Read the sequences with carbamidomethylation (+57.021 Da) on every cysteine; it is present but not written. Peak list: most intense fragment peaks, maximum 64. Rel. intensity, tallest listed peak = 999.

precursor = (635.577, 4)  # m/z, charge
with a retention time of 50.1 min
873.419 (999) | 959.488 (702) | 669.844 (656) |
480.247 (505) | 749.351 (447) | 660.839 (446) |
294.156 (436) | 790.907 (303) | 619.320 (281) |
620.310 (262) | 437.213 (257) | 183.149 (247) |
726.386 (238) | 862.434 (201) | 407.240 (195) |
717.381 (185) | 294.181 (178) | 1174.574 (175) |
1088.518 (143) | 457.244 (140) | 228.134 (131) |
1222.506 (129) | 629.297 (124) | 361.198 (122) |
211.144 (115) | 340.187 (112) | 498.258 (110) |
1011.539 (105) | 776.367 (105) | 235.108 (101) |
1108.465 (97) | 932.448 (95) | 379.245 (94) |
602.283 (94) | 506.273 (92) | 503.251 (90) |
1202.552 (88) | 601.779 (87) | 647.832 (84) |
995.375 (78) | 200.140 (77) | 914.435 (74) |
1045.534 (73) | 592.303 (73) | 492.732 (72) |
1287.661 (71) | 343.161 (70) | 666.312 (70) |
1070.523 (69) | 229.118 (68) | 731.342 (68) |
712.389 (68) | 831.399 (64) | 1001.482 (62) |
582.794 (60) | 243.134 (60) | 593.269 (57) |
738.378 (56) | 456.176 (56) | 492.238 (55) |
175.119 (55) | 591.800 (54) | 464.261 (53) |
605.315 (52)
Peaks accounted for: 294.181 is y2 +FK; 457.244 is y3 +Y; 620.310 is y4 +Y; 749.351 is y5 +E; 862.434 is y6 +I; 959.488 is y7 +P; 480.247 is y7^2+; 294.156 is b3 +VGH; 407.240 is b4 +I; 464.261 is b5 +G; 1011.539 is b9; 506.273 is b9^2+; 619.320 is b11^2+ +PE; 669.844 is b12^2+ +T; 726.386 is b13^2+ +L; 790.907 is b14^2+ +E; 731.342 is y5-H2O; 1070.523 is y8-H2O; 592.303 is y9-H2O^2+; 660.839 is b12-H2O^2+; 717.381 is b13-H2O^2+; 379.245 is a4; 183.149 is int PI-CO; 211.144 is int PI; 243.134 is int LE; 340.187 is int LEP; 456.176 is int EYY; 503.251 is int PIEY; 666.312 is int PIEYY
Interpretation: VGHIGLYRDPETLEPIEYYFK (0.99)
Modifications: none
Cleavages seen: 13 of 20
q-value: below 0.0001
From protein: Uracil phosphoribosyltransferase (upp, A0AAE5ZLC1)
Organism: Cupriavidus necator
Likely interfering peptide: GGLDFMKDDENINSQPFMHWR, 4+, precursor 635.04. Ions: 175.119 is y1; 228.134 is b3; 343.161 is b4; 361.198 is y2; 498.258 is y3; 629.297 is y4; 776.367 is y5; 873.419 is y6; 1001.482 is y7; 1108.465 is b10; 1202.552 is y9; 1222.506 is b11

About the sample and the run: Biological source: Cupriavidus necator H16. Conditions of this sample: strain: H16 (DSM 428); genome: GCA_000009285.2; material: whole cells; setting: chemostat steady state; medium: minimal medium, ammonium limitation (fructose carbon source); dilution rate: 0.25 per hour. The sample was digested using trypsin. For these measurements the instrument was Q Exactive HF and fragmentation was done by HCD.